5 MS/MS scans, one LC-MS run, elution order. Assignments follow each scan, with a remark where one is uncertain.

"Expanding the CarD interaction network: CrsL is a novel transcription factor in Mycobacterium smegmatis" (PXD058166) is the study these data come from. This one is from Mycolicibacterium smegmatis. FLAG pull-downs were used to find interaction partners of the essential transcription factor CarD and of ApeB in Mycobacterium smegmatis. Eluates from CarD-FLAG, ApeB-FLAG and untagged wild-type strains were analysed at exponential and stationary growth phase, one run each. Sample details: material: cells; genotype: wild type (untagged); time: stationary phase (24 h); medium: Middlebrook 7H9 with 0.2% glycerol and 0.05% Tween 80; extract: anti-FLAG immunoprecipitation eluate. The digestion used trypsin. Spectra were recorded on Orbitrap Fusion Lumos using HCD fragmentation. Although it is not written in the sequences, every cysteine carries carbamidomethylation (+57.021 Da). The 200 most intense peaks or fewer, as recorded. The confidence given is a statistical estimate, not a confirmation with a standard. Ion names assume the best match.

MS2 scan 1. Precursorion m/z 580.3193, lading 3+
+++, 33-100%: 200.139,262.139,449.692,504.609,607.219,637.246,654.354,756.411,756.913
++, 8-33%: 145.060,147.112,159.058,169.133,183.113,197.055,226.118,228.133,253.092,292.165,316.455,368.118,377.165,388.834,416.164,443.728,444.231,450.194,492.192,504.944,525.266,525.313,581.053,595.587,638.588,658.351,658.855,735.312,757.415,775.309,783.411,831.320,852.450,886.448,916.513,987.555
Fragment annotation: 756.411 y14^2+; 756.913 y14^2+ isotope; 504.609 y14^3+; 200.139 a2; 757.415 y14^2+ 2nd isotope; 504.944 y14^3+ isotope; 658.351 y12^2+; 916.513 y8; 658.855 y12^2+ isotope; 228.133 b2; 987.555 y9
Rank 1: NLPVAEQAGQVETVKR
Est. probability: 85%
PTMs: none
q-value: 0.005

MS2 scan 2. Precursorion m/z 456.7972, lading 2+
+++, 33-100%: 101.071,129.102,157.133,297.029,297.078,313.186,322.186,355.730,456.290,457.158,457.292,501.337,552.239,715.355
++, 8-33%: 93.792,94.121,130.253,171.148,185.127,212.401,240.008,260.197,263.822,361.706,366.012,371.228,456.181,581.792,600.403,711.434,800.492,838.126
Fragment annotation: 129.102 y1-H2O; 501.337 y4; 101.071 imm. Q; 313.186 b3; 157.133 a2; 711.434 y6-NH3; 600.403 y5; 185.127 b2; 260.197 y2; 371.228 y3-NH3
Rank 1: IAQVIQIK
Est. probability: 85%
PTMs: none
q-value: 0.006

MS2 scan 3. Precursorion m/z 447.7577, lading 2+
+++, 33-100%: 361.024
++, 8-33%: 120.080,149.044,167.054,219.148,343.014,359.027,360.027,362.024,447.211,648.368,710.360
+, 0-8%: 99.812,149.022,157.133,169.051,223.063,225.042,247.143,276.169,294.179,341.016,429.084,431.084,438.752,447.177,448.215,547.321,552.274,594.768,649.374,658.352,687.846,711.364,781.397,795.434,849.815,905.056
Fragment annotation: 219.148 a2; 120.080 imm. F; 648.368 y6; 649.374 y6 isotope; 247.143 b2; 438.752 prec-H2O^2+; 547.321 y5; 276.169 y2
Rank 1: FVTTIGTR
Est. probability: 45%

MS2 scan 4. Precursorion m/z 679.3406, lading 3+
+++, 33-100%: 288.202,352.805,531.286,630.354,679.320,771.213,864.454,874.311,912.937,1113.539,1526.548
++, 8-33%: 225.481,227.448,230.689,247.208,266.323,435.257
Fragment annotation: 531.286 y5; 630.354 y6; 288.202 y2; 864.454 y8
Rank 1: AIQTPNADTPYSFVGADLR
Est. probability: 60%

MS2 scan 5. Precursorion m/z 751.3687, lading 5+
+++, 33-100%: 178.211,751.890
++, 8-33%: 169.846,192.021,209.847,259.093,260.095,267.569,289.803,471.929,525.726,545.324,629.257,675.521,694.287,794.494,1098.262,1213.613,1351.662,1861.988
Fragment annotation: no assignments
Rank 1: none found